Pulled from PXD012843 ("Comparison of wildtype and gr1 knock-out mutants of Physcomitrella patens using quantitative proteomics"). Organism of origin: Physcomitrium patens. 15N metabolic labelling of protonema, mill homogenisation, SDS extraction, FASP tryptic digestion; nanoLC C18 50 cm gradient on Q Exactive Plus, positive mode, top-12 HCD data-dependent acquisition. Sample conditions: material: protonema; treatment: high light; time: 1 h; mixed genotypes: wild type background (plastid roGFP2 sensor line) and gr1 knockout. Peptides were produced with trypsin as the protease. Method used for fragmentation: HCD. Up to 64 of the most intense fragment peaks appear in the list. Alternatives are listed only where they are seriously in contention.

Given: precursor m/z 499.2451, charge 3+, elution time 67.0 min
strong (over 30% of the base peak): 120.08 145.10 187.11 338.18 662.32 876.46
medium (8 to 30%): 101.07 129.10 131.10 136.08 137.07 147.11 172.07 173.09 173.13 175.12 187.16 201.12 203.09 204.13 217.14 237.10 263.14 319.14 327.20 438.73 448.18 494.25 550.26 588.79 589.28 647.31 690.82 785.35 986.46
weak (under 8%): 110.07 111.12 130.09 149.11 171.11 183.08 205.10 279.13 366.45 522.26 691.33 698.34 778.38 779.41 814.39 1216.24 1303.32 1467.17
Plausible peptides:
* TAFGNEPTKPDYR, firm
Monoisotopic mass: 1494.7103 Da | Intensity explained: 57% | Cleavages seen: 8 of 12 | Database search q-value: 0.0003 | Protein: Glutathione reductase (LOC112281223, A0A7I4DIJ4) | Location: 417-429 | Neutral mass: 1494.713 Da | Residues whose order the peaks leave open: T1-A2, G4-E6, T8-K9
Fragment matches: {"y1": 175.12, "y2": 338.18, "y4": 550.26, "y6": 779.41, "y7": 876.46, "y7^2+": 438.73, "y10^2+": 588.79, "y11^2+": 662.32, "b2": 173.09, "b10^2+": 522.26, "y8-H2O^2+": 494.25, "a2": 145.10, "int GN": 172.07, "int FG": 205.10, "int FGN": 319.14, "int PTK": 327.20, "int FGNE": 448.18, "imm. F": 120.08, "imm. Y": 136.08}